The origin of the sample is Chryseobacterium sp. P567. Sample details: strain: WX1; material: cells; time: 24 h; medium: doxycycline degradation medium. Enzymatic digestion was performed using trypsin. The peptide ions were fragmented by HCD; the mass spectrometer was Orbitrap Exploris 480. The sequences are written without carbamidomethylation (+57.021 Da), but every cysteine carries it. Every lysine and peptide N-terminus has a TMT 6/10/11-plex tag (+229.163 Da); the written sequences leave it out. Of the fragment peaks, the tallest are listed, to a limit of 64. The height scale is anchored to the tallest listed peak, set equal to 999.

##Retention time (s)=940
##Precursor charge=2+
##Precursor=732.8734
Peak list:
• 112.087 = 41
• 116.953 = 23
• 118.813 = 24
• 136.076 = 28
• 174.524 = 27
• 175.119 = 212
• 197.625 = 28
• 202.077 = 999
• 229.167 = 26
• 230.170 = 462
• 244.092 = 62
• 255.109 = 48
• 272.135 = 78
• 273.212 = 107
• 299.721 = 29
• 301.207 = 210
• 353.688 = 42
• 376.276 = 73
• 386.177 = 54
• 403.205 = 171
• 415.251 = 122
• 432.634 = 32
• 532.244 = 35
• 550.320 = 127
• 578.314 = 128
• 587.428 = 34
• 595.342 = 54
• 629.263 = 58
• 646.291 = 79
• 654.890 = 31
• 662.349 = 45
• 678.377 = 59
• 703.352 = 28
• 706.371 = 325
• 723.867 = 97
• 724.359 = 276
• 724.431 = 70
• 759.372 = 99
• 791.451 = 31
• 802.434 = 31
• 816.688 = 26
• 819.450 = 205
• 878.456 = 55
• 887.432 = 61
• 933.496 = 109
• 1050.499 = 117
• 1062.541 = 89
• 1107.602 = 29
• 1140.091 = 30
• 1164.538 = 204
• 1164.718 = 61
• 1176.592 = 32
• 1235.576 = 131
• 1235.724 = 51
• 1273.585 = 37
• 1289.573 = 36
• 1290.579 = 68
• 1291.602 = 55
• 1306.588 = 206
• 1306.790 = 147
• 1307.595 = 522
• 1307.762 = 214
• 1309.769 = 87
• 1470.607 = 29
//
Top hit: ANYQLNENNR
Chance of being right: 50%
Next best: ANYQINENNR [50%]
These differ only by I and L, which have the same mass.
Neutral mass: 1463.732 Da
Explained peaks for the first candidate:
whole tag 230.170
b4 706.371
precursor-NH3(2+) 724.359
y1 175.119
b1 301.207
b5 819.450
y9 1164.538
y3 403.205
b3 578.314
a3 550.320
b2 415.251
y8 1050.499
b6 933.496
a1 273.212
y6 759.372
precursor-H2O(2+) 723.867
b7 1062.541
y5 646.291
y2-NH3 272.135
int NE 244.092
y7 887.432
a4 678.377
y5-NH3 629.263
y3-NH3 386.177
immonium R-NH3 112.087
y4 532.244
b8 1176.592
b5-NH3 802.434
immonium Y 136.076